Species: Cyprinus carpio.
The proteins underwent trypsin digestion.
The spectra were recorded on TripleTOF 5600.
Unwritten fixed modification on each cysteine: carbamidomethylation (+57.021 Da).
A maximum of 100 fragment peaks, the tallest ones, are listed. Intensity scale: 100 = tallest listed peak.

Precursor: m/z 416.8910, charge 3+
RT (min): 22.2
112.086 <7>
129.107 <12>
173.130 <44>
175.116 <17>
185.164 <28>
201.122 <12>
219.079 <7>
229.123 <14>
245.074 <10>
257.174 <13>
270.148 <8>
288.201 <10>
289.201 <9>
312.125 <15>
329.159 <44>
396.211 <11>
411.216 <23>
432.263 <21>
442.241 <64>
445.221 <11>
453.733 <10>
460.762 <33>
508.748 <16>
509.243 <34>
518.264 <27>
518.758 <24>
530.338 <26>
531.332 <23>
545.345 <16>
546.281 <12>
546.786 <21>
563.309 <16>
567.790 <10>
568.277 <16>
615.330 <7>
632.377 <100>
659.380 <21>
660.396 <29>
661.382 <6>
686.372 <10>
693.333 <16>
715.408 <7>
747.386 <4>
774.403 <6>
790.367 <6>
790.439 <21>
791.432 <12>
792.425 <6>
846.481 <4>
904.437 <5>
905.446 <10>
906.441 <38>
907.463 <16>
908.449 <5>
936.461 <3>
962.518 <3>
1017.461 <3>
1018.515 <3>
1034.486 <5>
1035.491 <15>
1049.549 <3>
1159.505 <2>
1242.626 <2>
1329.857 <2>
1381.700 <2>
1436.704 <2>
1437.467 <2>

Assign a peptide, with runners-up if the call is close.
RGDLPFTMRR (99%)

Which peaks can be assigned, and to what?
112.086 Imm-R-NH3, 175.116 y1, 270.148 b5++, 312.125 b3-NH3, 329.159 b3, 411.216 p-NH3+++, 442.241 b4, 460.762 y7++, 518.264 y8++, 546.281 y4-NH3, 546.786 y9++, 563.309 y4, 686.372 b6, 1018.515 y8-NH3

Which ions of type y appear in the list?
y1, y4, y7, y8 and y9.

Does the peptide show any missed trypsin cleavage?
It contains 2, located after R1 and R9.